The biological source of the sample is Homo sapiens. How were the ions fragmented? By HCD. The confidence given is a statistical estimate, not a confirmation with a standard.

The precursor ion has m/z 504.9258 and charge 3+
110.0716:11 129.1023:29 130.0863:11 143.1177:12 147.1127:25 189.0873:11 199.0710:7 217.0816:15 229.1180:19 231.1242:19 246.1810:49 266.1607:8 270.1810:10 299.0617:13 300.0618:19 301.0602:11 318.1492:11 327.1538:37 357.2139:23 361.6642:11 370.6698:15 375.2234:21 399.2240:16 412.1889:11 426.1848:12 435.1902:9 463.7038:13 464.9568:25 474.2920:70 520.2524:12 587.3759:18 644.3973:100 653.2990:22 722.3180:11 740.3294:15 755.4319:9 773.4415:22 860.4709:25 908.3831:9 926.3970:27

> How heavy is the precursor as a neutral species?
Using (m/z − 1.00728) × 3, the mass is 1511.756 Da.

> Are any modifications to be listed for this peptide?
No, none.

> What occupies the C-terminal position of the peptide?
That is lysine (K).

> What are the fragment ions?
147.1127: y1, 246.1810: y2, 375.2234: y3, 474.2920: y4, 587.3759: y5, 644.3973: y6, 773.4415: y7, 860.4709: y8, 266.1607: b2, 653.2990: b6, 327.1538: b6^2, 740.3294: b7, 370.6698: b7^2, 435.1902: b8^2, 926.3970: b9, 463.7038: b9^2, 129.1023: y1-18, 130.0863: y1-17, 357.2139: y3-18, 755.4319: y7-18, 318.1492: b6-18^2, 722.3180: b7-18, 361.6642: b7-18^2, 426.1848: b8-18^2, 908.3831: b9-18, 189.0873: internal TD-28, 199.0710: internal TD-18, 217.0816: internal TD, 229.1180: internal VE, 270.1810: internal GIV, 399.2240: internal EGIV, 110.0716: imm(H)

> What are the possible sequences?
1) KHGNTDSEGIVEVK, confident

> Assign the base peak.
m/z 644.3973 is labelled y6, which refers to the last 6 residues (GIVEVK), charge 1+.